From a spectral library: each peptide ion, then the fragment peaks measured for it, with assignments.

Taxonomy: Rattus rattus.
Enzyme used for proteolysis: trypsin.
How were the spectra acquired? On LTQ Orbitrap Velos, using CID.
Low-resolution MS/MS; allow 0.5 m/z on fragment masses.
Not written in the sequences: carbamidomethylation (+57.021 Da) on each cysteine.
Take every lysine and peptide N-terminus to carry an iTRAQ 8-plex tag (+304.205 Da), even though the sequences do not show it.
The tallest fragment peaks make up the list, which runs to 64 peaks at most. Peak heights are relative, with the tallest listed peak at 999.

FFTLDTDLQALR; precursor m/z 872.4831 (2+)
305.29	34	?
424.37	142	a1
451.45	58	?
452.38	483	b1
453.32	86	b1 iso1
571.38	108	a2
585.40	46	?
599.43	196	b2
600.46	999	y5
601.46	217	y5 iso1
656.43	58	?
682.47	127	b3-18
683.49	36	b3-18 iso1
698.57	38	y6-17
700.48	107	b3
715.52	52	y6
795.58	46	b4-18
812.91	46	?
813.64	105	b4
814.60	44	b4 iso1
816.56	729	y7
817.57	264	y7 iso1
904.61	53	?
913.59	47	y8-18
927.83	57	?
928.63	516	b5
929.61	211	b5 iso1
930.60	38	?
931.62	292	y8
932.55	93	y8 iso1
984.63	60	?
1044.65	263	y9
1045.72	136	y9 iso1
1046.76	35	?
1124.66	47	?
1126.70	36	b7-18
1127.71	48	y10-18
1144.66	505	b7
1145.66	683	y10
1146.66	256	y10 iso1
1147.70	34	?
1257.68	59	b8
1274.71	49	y11-18
1292.71	696	y11
1293.68	448	y11 iso1
1294.66	70	?
1385.71	42	b9
1421.78	41	?
1422.73	58	?
1439.75	931	?
1440.74	688	?
1441.71	91	?
1456.73	43	b10
1523.76	60	?
1524.78	53	?
1525.76	126	?
1526.75	90	?
1569.87	38	b11
1597.83	58	?
1598.81	40	?
1599.84	45	?
1600.88	56	?
1601.82	75	?
1602.81	45	?
Match confidence: 0.99

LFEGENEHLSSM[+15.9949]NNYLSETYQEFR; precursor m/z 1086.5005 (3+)
418.35	190	b1
565.34	120	b2
579.32	84	y4
617.07	102	?
630.97	382	b8^2
687.57	145	b9^2
694.48	157	b3
731.17	126	b10^2
742.42	133	y5
756.58	72	?
839.23	97	?
843.51	265	y6
844.51	161	y6 iso1
873.23	70	?
880.52	147	b5
930.68	81	?
962.36	145	b14^2
972.50	196	y7
973.53	112	y7 iso1
994.59	154	b6
995.58	88	b6 iso1
997.80	106	?
1011.83	191	?
1029.97	77	?
1035.84	93	?
1041.52	87	y8-18
1042.43	88	y8-17
1043.70	173	b15^2
1044.66	90	?
1053.61	78	?
1054.28	125	?
1059.59	999	y8
1060.53	435	y8 iso1
1061.56	73	?
1123.60	513	b7
1124.67	259	b7 iso1
1172.60	494	y9
1173.60	236	y9 iso1
1260.59	274	b8
1261.62	121	b8 iso1
1335.60	212	y10
1336.61	179	y10 iso1
1373.69	125	b9
1374.68	104	b9 iso1
1420.91	95	y23^2
1421.63	79	?
1436.95	117	?
1445.58	127	?
1449.66	110	y11
1450.69	99	y11 iso1
1468.46	106	?
1469.46	187	?
1477.51	97	?
1563.72	129	y12
1564.70	132	y12 iso1
1733.80	75	?
1734.82	77	?
1797.82	67	y14
1798.76	68	y14 iso1
1820.76	86	?
1821.82	126	?
1884.83	155	y15
1885.81	168	y15 iso1
1886.74	69	?
Match confidence: 0.99

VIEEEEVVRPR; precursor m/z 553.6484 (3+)
175.09	149	y1
201.09	269	?
203.21	115	?
219.16	135	?
272.22	303	y2
305.32	191	?
313.65	190	y5^2
376.39	166	a1
378.26	259	y6^2
388.31	294	?
404.32	523	b1
411.37	192	?
418.38	170	?
433.50	117	?
434.36	128	?
442.80	453	y7^2
450.68	321	?
451.38	634	?
452.34	168	?
467.33	119	?
481.27	120	?
499.13	176	?
505.51	340	?
507.31	470	y8^2
509.33	132	y4-18
510.28	340	?
514.15	132	?
517.21	437	b6^2
518.29	171	?
525.31	262	?
527.31	187	y4
603.67	138	?
609.26	231	?
626.48	153	y5
628.41	569	y10^2
631.45	203	?
646.41	348	b3
647.50	125	b3 iso1
649.44	376	?
650.52	242	?
669.53	121	?
676.76	119	?
678.03	999	?
688.50	122	?
689.52	122	?
694.41	121	b9^2
720.63	128	?
721.53	115	?
729.54	198	?
738.52	139	?
747.76	177	?
748.69	244	?
749.71	168	?
750.72	138	?
756.71	221	?
757.55	425	?
758.66	238	?
759.57	119	?
775.50	222	b4
800.56	296	?
801.53	225	?
802.58	122	?
904.54	166	b5
1033.64	139	b6
Match confidence: 0.99

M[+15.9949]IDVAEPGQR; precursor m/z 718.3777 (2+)
388.28	67	?
397.27	16	?
418.39	16	?
434.35	15	?
440.30	25	y4-17
441.26	11	?
452.31	44	b1
457.26	364	y4
458.27	56	y4 iso1
501.43	13	?
533.38	18	?
537.39	18	?
547.14	17	?
548.25	12	?
565.51	15	?
586.34	25	y5
604.55	14	?
606.09	11	?
616.37	78	?
617.33	16	?
643.66	12	?
644.51	11	?
657.34	65	y6
662.58	12	?
663.98	12	?
668.77	15	?
674.24	12	?
677.54	30	?
678.68	14	?
680.44	97	b3
681.75	32	?
685.16	15	?
686.56	999	?
687.43	89	?
691.40	11	?
715.41	16	?
756.42	163	y7
757.45	47	y7 iso1
758.64	16	?
779.52	30	b4
780.46	13	b4 iso1
850.60	26	b5
871.50	46	y8
872.48	28	y8 iso1
915.53	116	?
916.52	47	?
951.72	17	?
978.51	24	?
979.53	154	b6
980.61	65	b6 iso1
984.58	81	y9
985.61	41	y9 iso1
1003.53	14	?
1067.59	109	?
1068.59	62	?
1131.59	55	?
1132.52	36	?
1133.71	12	?
1153.72	18	?
1205.41	15	?
1206.92	13	?
1225.67	14	?
1289.62	13	?
1291.87	12	?
Match confidence: 0.99